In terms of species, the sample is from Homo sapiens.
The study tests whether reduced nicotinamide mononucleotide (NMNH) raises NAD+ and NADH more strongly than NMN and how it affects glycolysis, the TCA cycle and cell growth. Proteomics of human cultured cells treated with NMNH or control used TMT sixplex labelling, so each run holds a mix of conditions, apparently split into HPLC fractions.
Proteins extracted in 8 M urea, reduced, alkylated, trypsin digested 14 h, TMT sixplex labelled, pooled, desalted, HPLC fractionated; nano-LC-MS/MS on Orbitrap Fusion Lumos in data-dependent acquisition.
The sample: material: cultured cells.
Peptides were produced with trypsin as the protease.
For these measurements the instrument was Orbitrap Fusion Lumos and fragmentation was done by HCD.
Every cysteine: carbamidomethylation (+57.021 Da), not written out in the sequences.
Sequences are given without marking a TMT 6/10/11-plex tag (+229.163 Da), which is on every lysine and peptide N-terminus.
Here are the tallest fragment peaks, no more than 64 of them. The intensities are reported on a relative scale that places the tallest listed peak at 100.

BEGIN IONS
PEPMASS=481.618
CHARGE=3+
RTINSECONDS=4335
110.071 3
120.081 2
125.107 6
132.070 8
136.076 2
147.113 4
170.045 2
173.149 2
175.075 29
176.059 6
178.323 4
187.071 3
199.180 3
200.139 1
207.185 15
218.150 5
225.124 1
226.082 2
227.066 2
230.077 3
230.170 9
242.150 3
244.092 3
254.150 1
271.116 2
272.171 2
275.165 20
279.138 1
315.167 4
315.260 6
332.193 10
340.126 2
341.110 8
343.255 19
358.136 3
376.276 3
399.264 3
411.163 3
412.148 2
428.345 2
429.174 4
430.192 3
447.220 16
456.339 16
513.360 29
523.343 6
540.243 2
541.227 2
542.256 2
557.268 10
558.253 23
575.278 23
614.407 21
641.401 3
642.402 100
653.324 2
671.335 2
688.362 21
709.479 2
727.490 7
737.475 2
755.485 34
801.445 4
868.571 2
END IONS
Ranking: no reliable match
Neutral mass: 1441.832 Da